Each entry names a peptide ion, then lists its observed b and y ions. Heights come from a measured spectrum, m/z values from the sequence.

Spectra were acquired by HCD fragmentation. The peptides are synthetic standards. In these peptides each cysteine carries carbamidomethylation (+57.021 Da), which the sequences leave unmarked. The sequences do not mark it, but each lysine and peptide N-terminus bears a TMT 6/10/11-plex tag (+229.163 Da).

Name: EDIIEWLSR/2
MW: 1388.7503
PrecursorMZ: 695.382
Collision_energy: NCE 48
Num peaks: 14
175.119 589 y1
262.151 150 y2
359.213 200 b1
375.235 70 y3
474.240 999 b2
561.314 180 y4
587.324 450 b3
690.357 30 y5
700.408 220 b4
803.441 30 y6
829.450 250 b5
916.525 90 y7
1015.530 20 b6
1031.552 30 y8

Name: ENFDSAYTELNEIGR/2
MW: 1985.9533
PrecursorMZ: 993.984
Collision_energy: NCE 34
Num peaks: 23
175.119 230 y1
232.140 154 y2
345.224 384 y3
359.213 538 b1
473.256 307 b2
474.267 77 y4
588.310 77 y5
620.324 154 b3
701.394 384 y6
735.351 999 b4
822.383 230 b5
830.437 77 y7
893.420 307 b6
931.484 154 y8
1056.484 230 b7
1094.548 154 y9
1157.531 77 b8
1165.585 77 y10
1252.617 615 y11
1286.574 230 b9
1367.644 154 y12
1514.712 77 y13
1628.755 77 y14

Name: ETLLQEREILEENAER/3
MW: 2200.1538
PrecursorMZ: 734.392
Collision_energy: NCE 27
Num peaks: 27
175.119 999 y1
304.162 50 y2
359.213 170 b1
375.199 50 y3
460.260 90 b2
489.242 360 y4
550.319 240 b7^2
573.345 170 b3
614.840 220 b8^2
618.284 290 y5
629.823 370 y10^2
671.382 150 b9^2
686.429 200 b4
727.924 160 b10^2
747.327 140 y6
758.374 30 y12^2
792.446 260 b11^2
814.916 40 y13^2
856.967 190 b12^2
860.411 120 y7
913.989 110 b13^2
921.981 80 y15^2
943.530 80 b6
949.507 100 b14^2
973.495 60 y8
1014.028 250 b15^2
1102.537 60 y9

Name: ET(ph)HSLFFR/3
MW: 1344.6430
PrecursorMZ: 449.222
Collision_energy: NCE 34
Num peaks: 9
175.119 400 y1
322.187 240 y2
339.147 140 b3^2
359.213 320 b1
382.663 70 b4^2
403.719 30 y6^2
469.256 999 y3
582.340 629 y4
669.372 949 y5

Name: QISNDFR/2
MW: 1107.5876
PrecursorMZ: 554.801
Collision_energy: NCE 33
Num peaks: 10
175.119 100 y1
322.187 999 y2
358.229 110 b1
471.313 60 b2
558.345 30 b3
638.289 20 y5
672.388 20 b4
751.373 30 y6
787.415 539 b5
934.483 20 b6

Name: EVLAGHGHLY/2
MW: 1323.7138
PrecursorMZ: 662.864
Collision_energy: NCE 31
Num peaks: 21
182.081 40 y1
295.165 20 y2
359.213 80 b1
418.745 140 b6^2
432.224 110 y3
447.256 310 b7^2
458.281 90 b2
489.246 70 y4
515.785 999 b8^2
571.365 160 b3
572.327 380 b9^2
626.305 30 y5
642.402 170 b4
683.326 30 y6
699.424 350 b5
754.363 20 y7
836.483 320 b6
867.447 20 y8
893.504 629 b7
966.516 20 y9
1030.563 20 b8

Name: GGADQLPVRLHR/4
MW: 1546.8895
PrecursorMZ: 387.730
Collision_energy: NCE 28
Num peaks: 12
175.119 80 y1
259.833 50 y6^3
340.719 40 y5^2
344.213 110 b2
389.246 999 y6^2
415.250 180 b3
425.262 10 y3
445.788 180 y7^2
509.817 70 y8^2
530.277 160 b4
567.331 20 y9^2
658.336 200 b5

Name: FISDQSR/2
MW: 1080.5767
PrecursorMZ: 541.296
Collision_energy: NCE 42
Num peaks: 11
175.119 739 y1
262.151 100 y2
377.239 519 b1
390.210 999 y3
490.323 250 b2
505.237 60 y4
577.355 200 b3
592.269 130 y5
692.382 799 b4
705.353 150 y6
820.440 130 b5

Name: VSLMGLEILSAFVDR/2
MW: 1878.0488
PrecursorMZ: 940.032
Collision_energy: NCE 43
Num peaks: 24
175.119 999 y1
290.146 90 y2
329.239 569 b1
389.214 30 y3
416.271 779 b2
529.355 370 b3
536.283 90 y4
607.320 90 y5
660.395 290 b4
694.352 80 y6
717.417 659 b5
807.436 70 y7
830.501 300 b6
920.520 130 y8
959.543 629 b7
1049.563 40 y9
1072.627 130 b8
1162.647 20 y10
1185.711 20 b9
1219.668 90 y11
1272.744 10 b10
1350.709 60 y12
1463.793 20 y13
1550.825 60 y14

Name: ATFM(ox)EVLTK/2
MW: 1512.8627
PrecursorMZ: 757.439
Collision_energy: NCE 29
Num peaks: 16
301.207 999 b1
376.276 819 y1
402.255 679 b2
477.323 919 y2
549.323 529 b3
590.407 909 y3
689.476 749 y4
696.359 150 b4
818.518 460 y5
825.401 500 b5
924.470 579 b6
965.554 250 y6
1037.554 450 b7
1112.622 240 y7
1138.602 340 b8
1213.670 380 y8